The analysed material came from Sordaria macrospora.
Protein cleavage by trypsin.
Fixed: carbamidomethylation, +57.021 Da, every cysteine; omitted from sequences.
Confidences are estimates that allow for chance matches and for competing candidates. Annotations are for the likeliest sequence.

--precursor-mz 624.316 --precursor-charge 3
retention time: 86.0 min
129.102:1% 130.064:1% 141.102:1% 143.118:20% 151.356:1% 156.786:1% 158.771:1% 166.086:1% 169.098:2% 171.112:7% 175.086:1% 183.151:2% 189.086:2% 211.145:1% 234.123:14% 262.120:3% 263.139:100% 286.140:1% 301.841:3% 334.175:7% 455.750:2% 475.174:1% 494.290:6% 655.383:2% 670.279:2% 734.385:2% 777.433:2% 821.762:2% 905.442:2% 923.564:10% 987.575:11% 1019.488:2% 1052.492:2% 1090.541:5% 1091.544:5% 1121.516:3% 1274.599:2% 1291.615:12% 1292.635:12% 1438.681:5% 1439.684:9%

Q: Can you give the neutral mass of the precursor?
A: In daltons, 1869.926, from (m/z − 1.00728) × 3.

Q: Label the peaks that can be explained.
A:
166.09 y1
263.14 y2
334.18 y3
1274.60 y13
171.11 b2
286.14 b3
734.39 b7
1090.54 b11
1291.62 b14
1438.68 b15
905.44 y10-H2O
143.12 a2
141.10 internal-AP-CO
169.10 internal-AP
183.15 internal-PI-CO
211.15 internal-PI
262.12 internal-GGF
1091.54 b11 isotope
1439.68 b15 isotope

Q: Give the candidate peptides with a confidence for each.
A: GLDTPIHVDAASGGFVAPF, 99%

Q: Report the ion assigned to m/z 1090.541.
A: That's b11 at m/z 1090.541, in other words the first 11 residues (GLDTPIHVDAA), charge 1+.

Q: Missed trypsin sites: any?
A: No site was missed.

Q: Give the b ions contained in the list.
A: b2, b3, b7, b11, b14 and b15.